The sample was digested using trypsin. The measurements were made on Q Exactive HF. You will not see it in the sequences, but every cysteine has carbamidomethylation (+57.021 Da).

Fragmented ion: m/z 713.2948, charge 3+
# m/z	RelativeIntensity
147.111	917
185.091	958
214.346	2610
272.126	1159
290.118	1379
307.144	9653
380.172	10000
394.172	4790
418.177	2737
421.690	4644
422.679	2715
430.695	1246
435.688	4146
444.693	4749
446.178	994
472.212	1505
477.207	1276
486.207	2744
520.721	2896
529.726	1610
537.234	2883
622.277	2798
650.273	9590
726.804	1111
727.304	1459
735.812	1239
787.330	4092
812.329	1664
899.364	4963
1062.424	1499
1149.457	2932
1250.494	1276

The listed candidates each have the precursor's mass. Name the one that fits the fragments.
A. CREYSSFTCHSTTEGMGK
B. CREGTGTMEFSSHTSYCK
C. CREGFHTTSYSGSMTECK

Option C, CREGFHTTSYSGSMTECK. The b and y ion matches total 3 for A, 3 for B and 14 for C.

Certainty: 99%
Peak labels: 147.111 y1; 290.118 y2-NH3; 307.144 y2; 394.172 b6++; 418.177 y3-H2O; 435.688 b7-H2O++; 444.693 b7++; 446.178 b3; 486.207 b8-H2O++; 529.726 b9-H2O++; 537.234 y4; 622.277 a5; 650.273 b5; 726.804 b13-H2O++; 727.304 b13-NH3++; 735.812 b13++; 787.330 b6; 812.329 y7; 899.364 y8; 1062.424 y9; 1149.457 y10; 1250.494 y11